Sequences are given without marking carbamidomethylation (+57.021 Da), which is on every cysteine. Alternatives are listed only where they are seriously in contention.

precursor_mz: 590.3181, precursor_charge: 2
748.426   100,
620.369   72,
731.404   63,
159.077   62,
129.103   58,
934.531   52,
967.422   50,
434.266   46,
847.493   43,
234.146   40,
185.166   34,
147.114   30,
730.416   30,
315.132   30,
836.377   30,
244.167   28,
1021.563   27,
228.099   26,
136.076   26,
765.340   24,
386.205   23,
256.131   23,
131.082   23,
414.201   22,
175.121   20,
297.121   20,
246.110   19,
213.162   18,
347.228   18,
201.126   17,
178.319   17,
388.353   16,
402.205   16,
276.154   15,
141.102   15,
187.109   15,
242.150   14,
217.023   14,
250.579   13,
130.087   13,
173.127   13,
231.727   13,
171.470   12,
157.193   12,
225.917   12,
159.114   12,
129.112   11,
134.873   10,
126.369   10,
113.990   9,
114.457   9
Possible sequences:
1. TGSSVQSVSLSK	0.99
Formula: C48H86N14O20
Monoisotopic mass: 1178.6143 Da
Precursor error: +6.2 ppm
Explained intensity: 61%
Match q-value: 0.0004
Stretches of unproven order: T1-G2, S7-V8
Peak identities:
ion	m/z
y1-H2O	129.10
y1-NH3	130.09
a2	131.08
y1	147.11
b2	159.08
int SV-CO	159.11
int SV	187.11
int SL	201.13
b3-H2O	228.10
y2	234.15
b3	246.11
b4-H2O	315.13
y3	347.23
b5-H2O	414.20
y4	434.27
y6	620.37
y7-H2O	730.42
y7-NH3	731.40
y7	748.43
y8	847.49
y9	934.53
y10	1021.56

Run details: Protease for the digest: trypsin. Fragmentation by HCD; spectra measured on Orbitrap Fusion Lumos.